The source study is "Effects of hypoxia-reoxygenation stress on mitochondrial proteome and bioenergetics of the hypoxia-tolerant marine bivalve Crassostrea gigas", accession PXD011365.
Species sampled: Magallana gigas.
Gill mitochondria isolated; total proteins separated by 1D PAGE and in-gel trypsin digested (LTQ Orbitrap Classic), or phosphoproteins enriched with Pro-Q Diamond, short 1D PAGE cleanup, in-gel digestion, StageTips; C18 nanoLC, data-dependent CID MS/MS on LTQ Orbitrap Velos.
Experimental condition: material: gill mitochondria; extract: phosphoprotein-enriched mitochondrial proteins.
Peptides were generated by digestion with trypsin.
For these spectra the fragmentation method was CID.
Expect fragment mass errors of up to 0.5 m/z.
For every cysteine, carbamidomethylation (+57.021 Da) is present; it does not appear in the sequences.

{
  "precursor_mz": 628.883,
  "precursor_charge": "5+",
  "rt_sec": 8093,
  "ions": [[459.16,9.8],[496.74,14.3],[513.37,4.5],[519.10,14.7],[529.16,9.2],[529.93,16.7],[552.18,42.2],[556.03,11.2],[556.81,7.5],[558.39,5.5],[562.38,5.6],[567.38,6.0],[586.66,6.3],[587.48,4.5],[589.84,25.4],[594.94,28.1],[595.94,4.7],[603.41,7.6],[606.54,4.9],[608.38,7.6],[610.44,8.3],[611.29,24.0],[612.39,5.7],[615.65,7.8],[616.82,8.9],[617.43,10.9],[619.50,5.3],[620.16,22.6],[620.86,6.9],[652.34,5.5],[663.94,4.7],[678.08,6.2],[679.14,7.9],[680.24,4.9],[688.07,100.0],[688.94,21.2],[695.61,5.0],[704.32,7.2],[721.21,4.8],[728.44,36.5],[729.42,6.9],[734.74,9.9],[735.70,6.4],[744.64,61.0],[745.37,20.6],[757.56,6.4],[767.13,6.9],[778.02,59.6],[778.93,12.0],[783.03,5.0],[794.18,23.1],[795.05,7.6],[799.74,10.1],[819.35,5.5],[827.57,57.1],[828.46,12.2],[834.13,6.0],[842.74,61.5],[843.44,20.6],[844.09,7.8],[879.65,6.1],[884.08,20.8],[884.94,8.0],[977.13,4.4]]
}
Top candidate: DEHDHVYEDGEEVVLWMNTVGPYHNR - 0.90
Mods: none | Matched intensity: 50% | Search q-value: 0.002 | Observed mass: 3139.379 Da | Specificity: one end was not made by the enzyme
Fragment matches: 519.10 b(13)^3+, 552.18 b(14)^3+, 589.84 b(15)^3+, 594.94 y(10)^2+, 688.07 y(11)^2+, 728.44 b(12)^2+, 744.64 y(12)^2+, 778.02 b(13)^2+, 794.18 y(13)^2+, 827.57 b(14)^2+, 843.44 y(14)^2+, 884.08 b(15)^2+